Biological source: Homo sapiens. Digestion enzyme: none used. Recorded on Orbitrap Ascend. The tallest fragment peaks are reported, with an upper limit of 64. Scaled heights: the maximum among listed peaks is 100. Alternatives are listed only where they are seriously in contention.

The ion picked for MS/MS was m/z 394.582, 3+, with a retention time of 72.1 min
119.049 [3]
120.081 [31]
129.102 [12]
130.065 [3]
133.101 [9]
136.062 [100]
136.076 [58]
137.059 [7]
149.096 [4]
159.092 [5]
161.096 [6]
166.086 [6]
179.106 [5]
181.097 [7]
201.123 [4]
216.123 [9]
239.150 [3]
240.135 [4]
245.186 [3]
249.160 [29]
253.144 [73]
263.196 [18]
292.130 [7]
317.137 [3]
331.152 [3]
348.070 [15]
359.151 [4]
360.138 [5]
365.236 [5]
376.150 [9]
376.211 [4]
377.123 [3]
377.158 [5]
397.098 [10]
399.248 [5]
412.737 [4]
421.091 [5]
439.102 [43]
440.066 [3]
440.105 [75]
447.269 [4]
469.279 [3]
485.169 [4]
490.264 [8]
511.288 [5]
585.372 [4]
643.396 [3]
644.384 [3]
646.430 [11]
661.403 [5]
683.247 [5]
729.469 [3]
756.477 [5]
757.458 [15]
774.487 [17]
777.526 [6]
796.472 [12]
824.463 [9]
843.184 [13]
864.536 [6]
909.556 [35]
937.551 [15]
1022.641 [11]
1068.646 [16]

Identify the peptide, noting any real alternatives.
#1 QYIKKLYIL | 90%

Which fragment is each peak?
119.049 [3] ?
120.081 [31] ?
129.102 [12] ?
130.065 [3] ?
133.101 [9] ?
136.062 [100] ?
136.076 [58] imm. Y
137.059 [7] ?
149.096 [4] ?
159.092 [5] ?
161.096 [6] ?
166.086 [6] ?
179.106 [5] ?
181.097 [7] ?
201.123 [4] ?
216.123 [9] ?
239.150 [3] ?
240.135 [4] ?
245.186 [3] y2
249.160 [29] ?
253.144 [73] ?
263.196 [18] ?
292.130 [7] b2
317.137 [3] ?
331.152 [3] ?
348.070 [15] ?
359.151 [4] ?
360.138 [5] ?
365.236 [5] ?
376.150 [9] ?
376.211 [4] ?
377.123 [3] ?
377.158 [5] ?
397.098 [10] ?
399.248 [5] ?
412.737 [4] ?
421.091 [5] ?
439.102 [43] ?
440.066 [3] ?
440.105 [75] ?
447.269 [4] ?
469.279 [3] b7^2
485.169 [4] ?
490.264 [8] ?
511.288 [5] ?
585.372 [4] ?
643.396 [3] b5-18
644.384 [3] ?
646.430 [11] ?
661.403 [5] b5
683.247 [5] ?
729.469 [3] ?
756.477 [5] b6-18
757.458 [15] b6-17
774.487 [17] b6
777.526 [6] y6
796.472 [12] ?
824.463 [9] ?
843.184 [13] ?
864.536 [6] ?
909.556 [35] a7
937.551 [15] b7
1022.641 [11] ?
1068.646 [16] ?

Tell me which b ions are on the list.
b2, b5, b6 and b7.

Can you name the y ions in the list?
y2 and y6.

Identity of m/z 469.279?
That's b7^2 at m/z 469.279, in other words the first 7 residues (QYIKKLY), charge 2+.